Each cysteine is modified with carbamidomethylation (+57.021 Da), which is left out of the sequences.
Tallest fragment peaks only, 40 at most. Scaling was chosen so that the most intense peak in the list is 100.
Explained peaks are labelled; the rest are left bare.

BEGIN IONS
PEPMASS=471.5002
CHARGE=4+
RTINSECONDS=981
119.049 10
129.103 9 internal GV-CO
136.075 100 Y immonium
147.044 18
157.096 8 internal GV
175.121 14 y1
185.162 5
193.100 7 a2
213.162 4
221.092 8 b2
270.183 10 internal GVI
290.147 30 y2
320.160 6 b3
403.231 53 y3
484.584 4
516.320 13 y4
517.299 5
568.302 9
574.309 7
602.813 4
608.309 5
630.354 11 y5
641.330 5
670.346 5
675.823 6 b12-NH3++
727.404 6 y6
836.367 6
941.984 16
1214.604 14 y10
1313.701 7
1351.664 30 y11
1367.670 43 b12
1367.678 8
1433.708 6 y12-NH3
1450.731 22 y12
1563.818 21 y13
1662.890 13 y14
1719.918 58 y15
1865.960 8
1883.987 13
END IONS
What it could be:
#1 YGVIVHDRDTPNLIDR, high
Modifications: none | Formula: C82H131N25O26 | Theoretical neutral mass: 1881.9697 Da | Error: +1.1 ppm | Explained intensity: 78% | Cleavages seen: 12 of 15 | Order not shown by the fragments: D7-T10

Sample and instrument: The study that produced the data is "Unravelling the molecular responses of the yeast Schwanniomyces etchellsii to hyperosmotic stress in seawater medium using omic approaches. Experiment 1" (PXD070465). The sample: organism: Schwanniomyces etchellsii; strain: CECT 11406; material: yeast cells. Digestion was done with trypsin. Instrument = TripleTOF 6600+.